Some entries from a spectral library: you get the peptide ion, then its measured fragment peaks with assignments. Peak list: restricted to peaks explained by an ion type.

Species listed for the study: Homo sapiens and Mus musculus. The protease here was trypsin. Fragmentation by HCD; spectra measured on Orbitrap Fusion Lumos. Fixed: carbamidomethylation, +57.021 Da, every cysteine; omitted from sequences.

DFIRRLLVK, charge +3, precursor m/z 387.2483
```text
  147.113,178 "y1"
  235.108,253 "a2"
  246.182,42 "y2"
  263.103,40 "b2"
  344.699,224 "b5^2"
  348.907,395 "y8^3"
  381.575,69 "p-17^3"
  384.268,78 "y6-17^2"
  392.728,31 "b6-17^2"
  401.242,310 "b6^2"
  440.809,212 "y7-17^2"
  449.271,42 "b7-17^2"
  449.323,55 "y7^2"
  457.784,999 "b7^2"
  507.318,378 "b8^2"
  514.344,94 "y8-17^2"
  671.364,41 "b5-17"
  784.448,87 "b6-17"
  897.532,82 "b7-17"
  914.559,93 "b7"
```
Conf.: confident, 99%

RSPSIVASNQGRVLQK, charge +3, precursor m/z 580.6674
```text
  147.113,400 "y1"
  257.161,119 "y2-18"
  258.145,198 "y2-17"
  320.693,280 "b6^2"
  356.211,108 "b7^2"
  428.226,142 "b4"
  515.292,170 "y9^2"
  541.310,818 "b5"
  550.813,134 "y10^2"
  574.666,158 "p-18^3"
  574.994,620 "p-17^3"
  627.339,186 "b12^2"
  640.378,553 "b6"
  676.874,192 "b13^2"
  683.420,131 "y6-17"
  700.447,253 "y6"
  711.415,358 "b7"
  724.903,104 "b14-17^2"
  733.415,811 "b14^2"
  797.446,999 "b15^2"
  828.504,202 "y7"
  942.546,177 "y8"
  1012.551,110 "y9-17"
  1029.579,270 "y9"
  1100.616,203 "y10"
```
Conf.: confident, 99%

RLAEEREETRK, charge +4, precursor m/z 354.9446
```text
  147.113,238 "y1"
  202.634,198 "y3^2"
  242.198,423 "a2"
  270.193,999 "b2"
  313.235,251 "a3"
  341.229,481 "b3"
  404.262,219 "y3"
  442.277,134 "a4"
  465.243,143 "y7-18^2"
  470.272,239 "b4"
  474.249,305 "y7^2"
  529.764,170 "y8-18^2"
  538.770,274 "y8^2"
```
Conf.: confident, 99%

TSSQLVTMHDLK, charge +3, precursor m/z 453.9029
```text
  147.113,152 "y1"
  161.092,503 "a2"
  171.077,75 "b2-18"
  189.087,270 "b2"
  216.098,486 "int. SQ"
  253.094,164 "int. HD"
  260.198,415 "y2"
  285.120,59 "int. SSQ-18"
  303.131,66 "int. SSQ"
  329.183,204 "int. SQL"
  372.690,100 "y6^2"
  375.225,128 "y3"
  384.135,86 "int. MHD"
  404.179,64 "b4"
  416.215,78 "int. SSQL"
  422.225,71 "y7^2"
  478.767,88 "y8^2"
  485.183,241 "int. TMHD"
  512.284,342 "y4"
  517.263,74 "b5"
  533.791,103 "y9-18^2"
  534.286,170 "y9-17^2"
  586.313,107 "y10^2"
  629.829,72 "y11^2"
  643.325,266 "y5"
  744.373,999 "y6"
  843.442,668 "y7"
  956.525,524 "y8"
```
Conf.: confident, 99%

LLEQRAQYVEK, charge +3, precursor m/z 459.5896
```text
  147.113,241 "y1"
  199.181,528 "a2"
  215.139,47 "int. LE-28"
  227.176,130 "b2"
  243.134,43 "int. LE"
  258.145,231 "y2-18"
  276.156,172 "y2"
  375.224,65 "y3"
  511.275,283 "y8^2"
  538.288,62 "y4"
  566.792,153 "y9-18^2"
  575.797,999 "y9^2"
  632.339,806 "y10^2"
  737.383,40 "y6"
```
Conf.: confident, 99%

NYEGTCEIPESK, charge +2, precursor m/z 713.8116
```text
  216.134,22 "y2-18"
  227.103,26 "int. PE"
  234.145,169 "y2"
  250.119,568 "a2"
  261.087,62 "b2-17"
  265.119,24 "int. YE-28"
  278.114,217 "b2"
  290.081,31 "int. CE"
  293.114,26 "int. YE"
  314.135,31 "int. PES"
  345.177,20 "y3-18"
  363.188,25 "y3"
  390.130,36 "b3-17"
  403.165,29 "int. CEI"
  407.157,153 "b3"
  442.230,55 "y4-18"
  448.151,38 "int. EGTC"
  460.241,999 "y4"
  573.325,98 "y5"
  702.368,59 "y6"
  854.299,25 "b7"
  862.398,137 "y7"
  949.372,32 "b8-18"
  950.360,21 "b8-17"
  963.446,83 "y8"
  967.384,30 "b8"
  1002.457,47 "y9-18"
  1020.467,461 "y9"
  1131.500,93 "y10-18"
  1149.510,411 "y10"
```
Conf.: confident, 99%